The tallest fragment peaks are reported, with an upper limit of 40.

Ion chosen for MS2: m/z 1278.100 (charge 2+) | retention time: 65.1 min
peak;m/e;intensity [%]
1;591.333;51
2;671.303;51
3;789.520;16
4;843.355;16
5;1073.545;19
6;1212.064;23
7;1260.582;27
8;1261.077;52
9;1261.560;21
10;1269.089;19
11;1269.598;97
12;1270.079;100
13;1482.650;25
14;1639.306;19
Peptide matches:
1) DRGINDGDYVYVDGNPVDRPYR [about even, 60%]
2) something unlisted [about even, 40%]
Neutral mass: 2554.185 Da
Fragment matches: 591.333 (y4); 671.303 (b6); 843.355 (b8); 1073.545 (y9); 1212.064 (y21-NH3(2+)); 1269.089 (precursor-H2O(2+)); 1482.650 (b13)

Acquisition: The analysed material came from Nitrospira marina Nb-295. Recorded for this sample: strain: Nb-295; material: cells. Protein digestion was performed with trypsin. Recorded on Q Exactive.